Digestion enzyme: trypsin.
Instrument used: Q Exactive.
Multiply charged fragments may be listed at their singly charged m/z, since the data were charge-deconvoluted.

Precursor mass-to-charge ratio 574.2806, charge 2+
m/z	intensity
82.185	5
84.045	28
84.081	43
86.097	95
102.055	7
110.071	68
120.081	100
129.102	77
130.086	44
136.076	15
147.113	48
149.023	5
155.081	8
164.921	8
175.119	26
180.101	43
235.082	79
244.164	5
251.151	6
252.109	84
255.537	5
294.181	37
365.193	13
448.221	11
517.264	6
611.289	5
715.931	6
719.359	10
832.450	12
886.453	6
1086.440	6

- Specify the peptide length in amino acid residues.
  Number of residues: 9.

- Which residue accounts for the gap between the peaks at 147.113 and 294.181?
  The separation is 147.068, consistent with phenylalanine (F) at residue mass 147.068.

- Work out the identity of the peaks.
  - 84.045: imm E-H2O
- 84.081: imm K-NH3
- 86.097: imm L/I
- 102.055: imm E
- 110.071: imm H
- 120.081: imm F
- 129.102: y1-H2O
- 130.086: y1-NH3
- 147.113: y1
- 235.082: b2-NH3
- 251.151: int HL
- 252.109: b2
- 294.181: y2
- 365.193: b3
- 517.264: y8++

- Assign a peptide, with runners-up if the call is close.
  NHLM(+15.99)VNEFK
Certainty: almost certain, 99%
Other possibilities: nothing close

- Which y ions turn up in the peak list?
  y1, y2 and y8.

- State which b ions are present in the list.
  b2 and b3.

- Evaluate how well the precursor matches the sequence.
  Using the theoretical m/z of 574.2819, one obtains an error of -2.2 ppm.